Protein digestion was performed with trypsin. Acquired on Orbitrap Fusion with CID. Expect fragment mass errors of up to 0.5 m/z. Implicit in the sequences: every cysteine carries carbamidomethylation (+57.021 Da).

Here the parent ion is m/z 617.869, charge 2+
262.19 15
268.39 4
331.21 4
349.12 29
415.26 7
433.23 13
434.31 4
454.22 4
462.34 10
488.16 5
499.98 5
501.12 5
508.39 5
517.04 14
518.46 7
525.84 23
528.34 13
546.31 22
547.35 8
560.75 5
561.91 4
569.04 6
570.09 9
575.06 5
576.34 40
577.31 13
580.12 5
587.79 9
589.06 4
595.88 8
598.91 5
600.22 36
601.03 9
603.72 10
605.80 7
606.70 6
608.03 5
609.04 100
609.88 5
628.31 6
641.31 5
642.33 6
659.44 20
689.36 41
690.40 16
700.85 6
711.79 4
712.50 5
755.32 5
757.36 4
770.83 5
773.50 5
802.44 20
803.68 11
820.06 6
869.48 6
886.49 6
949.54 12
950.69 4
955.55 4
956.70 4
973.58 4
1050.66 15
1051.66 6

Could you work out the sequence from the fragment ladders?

The precursor appears at m/z 617.869 with charge 2+; its neutral mass is 1233.723 Da.

y series, read from the C-terminus, starting from water plus a proton (19.018):
y2 262.19: +243.17 = possibly D + K/Q, or E + N, or G + W, or R + S
y3 349.12: +86.93 = S
y4 462.34: +113.22 = L/I
y5 576.34: +114.00 = N
y6 689.36: +113.02 = L/I
y7 802.44: +113.08 = L/I
y8 949.54: +147.10 = F
y9 1050.66: +101.12 = T
From: last y ion; to: whole peptide (MH+); difference: 184.07 = possibly A + L/I, or P + S

Reading the b ions from the N-terminus, with a proton (1.007) as the start:
b ion 433.23: +432.22 = an open gap
b ion 546.31: +113.08 = L/I
b ion 659.44: +113.13 = L/I
b ion 773.50: +114.06 = N
b ion 886.49: +112.99 = L/I
b ion 973.58: +87.09 = S
Interval from the last b ion to the full peptide (MH+ less H2O): 243.14 = possibly D + K/Q, or E + N, or G + W, or R + S

Reading, N- to C-terminus: <gap 184.07>TFLLNLS<gap 243.17> (unresolved stretches are given as masses). I and L are not distinguished.

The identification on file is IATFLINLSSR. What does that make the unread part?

184.07: IA, 184.121 by calculation
243.17: SR, 243.133 by calculation
Its calculated mass is 1233.708 Da, and the precursor gives 1233.723.

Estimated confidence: 99%
Assigned peaks:
ion	m/z
y2	262.19
y3-H2O	331.21
y3	349.12
b4-H2O	415.26
b4	433.23
b4 13C	434.31
y4	462.34
y9^2+	525.84
b5-H2O	528.34
b5	546.31
b5 13C	547.35
y5	576.34
y5 13C	577.31
p-H2O^2+	609.04
b6-H2O	641.31
b6	659.44
y6	689.36
y6 13C	690.40
b7	773.50
y7	802.44
b8-NH3	869.48
b8	886.49
y8	949.54
y8 13C	950.69
b9-H2O	955.55
b9	973.58
y9	1050.66
y9 13C	1051.66